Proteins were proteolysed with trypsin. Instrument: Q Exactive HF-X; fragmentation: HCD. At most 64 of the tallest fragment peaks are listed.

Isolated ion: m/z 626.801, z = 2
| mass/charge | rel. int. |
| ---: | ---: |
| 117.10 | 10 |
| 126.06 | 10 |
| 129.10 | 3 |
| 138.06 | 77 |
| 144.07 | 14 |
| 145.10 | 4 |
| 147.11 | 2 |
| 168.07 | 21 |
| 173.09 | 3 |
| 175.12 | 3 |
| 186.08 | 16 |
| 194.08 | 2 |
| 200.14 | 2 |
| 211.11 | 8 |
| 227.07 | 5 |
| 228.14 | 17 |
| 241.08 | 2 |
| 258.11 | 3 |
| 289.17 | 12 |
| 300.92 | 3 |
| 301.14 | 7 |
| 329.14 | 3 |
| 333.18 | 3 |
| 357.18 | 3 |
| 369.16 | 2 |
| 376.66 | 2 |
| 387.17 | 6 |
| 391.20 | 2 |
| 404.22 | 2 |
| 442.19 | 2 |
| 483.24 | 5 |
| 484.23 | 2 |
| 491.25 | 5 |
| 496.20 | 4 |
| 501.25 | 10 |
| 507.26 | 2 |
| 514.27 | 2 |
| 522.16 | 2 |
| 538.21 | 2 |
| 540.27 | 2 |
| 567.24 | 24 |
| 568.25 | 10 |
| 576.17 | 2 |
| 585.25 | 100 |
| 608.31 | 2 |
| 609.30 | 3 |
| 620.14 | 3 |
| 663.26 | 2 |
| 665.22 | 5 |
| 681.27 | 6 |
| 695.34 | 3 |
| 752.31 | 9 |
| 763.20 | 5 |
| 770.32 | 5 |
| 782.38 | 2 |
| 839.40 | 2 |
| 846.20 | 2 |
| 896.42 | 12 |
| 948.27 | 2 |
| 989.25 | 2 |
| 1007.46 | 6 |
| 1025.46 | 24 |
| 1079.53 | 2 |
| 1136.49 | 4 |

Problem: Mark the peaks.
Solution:
129.10: y1-H2O
147.11: y1
200.14: a2
211.11: b2-NH3
228.14: b2
258.11: AGE internal
333.18: y3
357.18: b3
404.22: y4
491.25: y5
695.34: y7
782.38: y8
839.40: y9
896.42: y10
1007.46: y11-H2O
1025.46: y11
1136.49: y12-NH3

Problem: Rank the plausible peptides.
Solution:
1. VQEGGSGFSAGEK (0.99)